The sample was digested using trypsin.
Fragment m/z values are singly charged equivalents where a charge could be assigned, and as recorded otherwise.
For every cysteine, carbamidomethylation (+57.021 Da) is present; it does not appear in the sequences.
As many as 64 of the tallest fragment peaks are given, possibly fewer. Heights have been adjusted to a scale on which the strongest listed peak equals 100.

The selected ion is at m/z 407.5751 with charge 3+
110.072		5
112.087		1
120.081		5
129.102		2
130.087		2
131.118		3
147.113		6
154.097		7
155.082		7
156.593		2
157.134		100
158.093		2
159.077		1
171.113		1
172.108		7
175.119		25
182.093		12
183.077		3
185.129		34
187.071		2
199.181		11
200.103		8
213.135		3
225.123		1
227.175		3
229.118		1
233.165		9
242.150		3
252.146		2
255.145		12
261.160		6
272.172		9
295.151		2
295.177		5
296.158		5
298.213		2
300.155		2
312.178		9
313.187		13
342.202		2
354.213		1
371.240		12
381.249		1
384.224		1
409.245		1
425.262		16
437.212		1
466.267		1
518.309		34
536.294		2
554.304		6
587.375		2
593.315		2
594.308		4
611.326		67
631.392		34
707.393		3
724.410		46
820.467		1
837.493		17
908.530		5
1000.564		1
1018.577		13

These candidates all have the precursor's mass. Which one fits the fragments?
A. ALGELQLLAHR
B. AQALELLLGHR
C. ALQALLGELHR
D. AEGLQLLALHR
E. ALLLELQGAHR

Option C: ALQALLGELHR. In terms of matched b and y ions, the counts are 5 for A, 6 for B, 13 for C, 5 for D and 5 for E.

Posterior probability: 99%
Fragment annotation: 157.134 [a2], 611.326 [y5], 724.410 [y6], 185.129 [b2], 175.119 [y1], 837.493 [y7], 425.262 [y3], 313.187 [b3], 1018.577 [y9-H2O], 199.181 [int. LL-CO], 312.178 [y2], 200.103 [int. QA], 172.108 [int. QA-CO], 554.304 [y4], 296.158 [b3-NH3], 110.072 [H immonium], 908.530 [y8], 295.177 [b3-H2O], 242.150 [int. LQ], 227.175 [int. LL], 213.135 [y3^2+], 158.093 [y1-NH3], 298.213 [int. ALL], 295.151 [y2-NH3], 536.294 [y4-H2O], 187.071 [int. GE], 300.155 [int. LGE], 593.315 [y5-H2O], 156.593 [y2^2+], 384.224 [b4], 171.113 [int. LG], 112.087 [R-NH3 immonium], 437.212 [int. GELH], 820.467 [y7-NH3], 159.077 [int. GE-CO]